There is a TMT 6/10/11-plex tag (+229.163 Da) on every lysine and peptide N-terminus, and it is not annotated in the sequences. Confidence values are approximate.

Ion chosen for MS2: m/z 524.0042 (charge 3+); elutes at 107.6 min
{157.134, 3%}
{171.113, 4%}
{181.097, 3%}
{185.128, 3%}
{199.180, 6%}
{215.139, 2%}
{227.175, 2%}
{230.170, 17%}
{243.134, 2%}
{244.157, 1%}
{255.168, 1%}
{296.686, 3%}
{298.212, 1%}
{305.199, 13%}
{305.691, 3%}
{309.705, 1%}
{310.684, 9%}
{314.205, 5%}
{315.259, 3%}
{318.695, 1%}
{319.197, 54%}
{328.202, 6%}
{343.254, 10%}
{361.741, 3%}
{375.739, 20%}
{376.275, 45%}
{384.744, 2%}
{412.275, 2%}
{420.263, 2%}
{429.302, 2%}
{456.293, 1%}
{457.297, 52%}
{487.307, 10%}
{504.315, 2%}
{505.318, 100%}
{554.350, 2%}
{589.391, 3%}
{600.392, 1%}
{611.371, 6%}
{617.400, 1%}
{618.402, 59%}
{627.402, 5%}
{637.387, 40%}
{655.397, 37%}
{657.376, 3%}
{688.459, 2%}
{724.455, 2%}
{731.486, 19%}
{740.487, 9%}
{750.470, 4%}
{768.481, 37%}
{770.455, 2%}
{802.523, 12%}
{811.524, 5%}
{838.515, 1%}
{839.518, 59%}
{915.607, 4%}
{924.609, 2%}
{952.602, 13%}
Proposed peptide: IVGTPAALELK (60%) / IVGTPAAELLK (15%)
The order of two neighbouring residues is in doubt.
Assigned peaks for the first candidate:
376.28	y1
618.40	y3
309.71	y3^2
731.49	y4
802.52	y5
343.25	b1
600.39	b4
768.48	b6
839.52	b7
952.60	b8
750.47	b6-H2O
315.26	a1
740.49	a6
811.52	a7
924.61	a8
230.17	whole tag

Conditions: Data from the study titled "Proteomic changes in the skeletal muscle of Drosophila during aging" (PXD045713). Sampled organism(s): Drosophila melanogaster. Sample conditions: run type: fraction series; strain: w1118; material: thorax (skeletal muscle), male; mixed conditions: age 1 week and 8 weeks; fraction: 8. Enzymatic digestion was performed using trypsin. Mass spectrometer: Orbitrap Fusion. Fragmentation method: HCD.